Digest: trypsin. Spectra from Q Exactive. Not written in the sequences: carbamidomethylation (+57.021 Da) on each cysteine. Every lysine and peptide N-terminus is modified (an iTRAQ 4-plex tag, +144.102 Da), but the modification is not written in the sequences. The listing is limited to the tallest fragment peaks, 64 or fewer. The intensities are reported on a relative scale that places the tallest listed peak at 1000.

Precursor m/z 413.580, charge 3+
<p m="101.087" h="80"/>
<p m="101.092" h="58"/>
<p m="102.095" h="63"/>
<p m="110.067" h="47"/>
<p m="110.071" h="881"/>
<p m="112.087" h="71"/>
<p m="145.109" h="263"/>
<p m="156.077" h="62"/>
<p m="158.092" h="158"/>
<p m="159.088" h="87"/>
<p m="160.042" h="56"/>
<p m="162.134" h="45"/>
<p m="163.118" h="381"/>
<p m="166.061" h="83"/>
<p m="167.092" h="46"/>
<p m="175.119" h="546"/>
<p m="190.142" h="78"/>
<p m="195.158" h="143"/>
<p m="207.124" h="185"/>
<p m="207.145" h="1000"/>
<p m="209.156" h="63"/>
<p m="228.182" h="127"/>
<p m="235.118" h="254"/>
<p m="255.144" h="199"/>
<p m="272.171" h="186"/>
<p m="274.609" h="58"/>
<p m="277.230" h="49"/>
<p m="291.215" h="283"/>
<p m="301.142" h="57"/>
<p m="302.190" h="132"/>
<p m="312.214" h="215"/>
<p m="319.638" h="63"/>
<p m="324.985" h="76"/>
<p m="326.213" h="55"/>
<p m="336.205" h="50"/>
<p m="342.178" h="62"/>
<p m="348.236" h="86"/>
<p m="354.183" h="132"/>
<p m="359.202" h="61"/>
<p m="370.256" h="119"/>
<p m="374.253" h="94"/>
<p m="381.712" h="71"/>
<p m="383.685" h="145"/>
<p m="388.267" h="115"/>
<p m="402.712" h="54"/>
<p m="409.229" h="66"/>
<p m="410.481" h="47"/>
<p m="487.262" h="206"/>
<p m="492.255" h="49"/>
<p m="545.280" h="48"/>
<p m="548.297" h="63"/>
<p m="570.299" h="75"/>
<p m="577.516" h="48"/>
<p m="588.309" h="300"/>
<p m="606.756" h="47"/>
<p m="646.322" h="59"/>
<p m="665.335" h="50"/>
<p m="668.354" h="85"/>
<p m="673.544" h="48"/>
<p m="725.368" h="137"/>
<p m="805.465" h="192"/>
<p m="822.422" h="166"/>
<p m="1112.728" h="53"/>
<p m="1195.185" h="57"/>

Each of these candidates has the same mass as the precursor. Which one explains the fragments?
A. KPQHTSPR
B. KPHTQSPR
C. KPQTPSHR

Option B.

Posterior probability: 99%
Ions assigned: 110.071 [imm(H)]; 112.087 [imm(R-NH3)]; 145.109 [whole tag]; 158.092 [y1-NH3]; 175.119 [y1]; 209.156 [b1++]; 255.144 [y2-NH3]; 272.171 [y2]; 326.213 [b3++]; 342.178 [y3-NH3]; 354.183 [y6-H2O++]; 359.202 [y3]; 402.712 [y7-H2O++]; 487.262 [y4]; 570.299 [y5-H2O]; 588.309 [y5]; 725.368 [y6]; 822.422 [y7]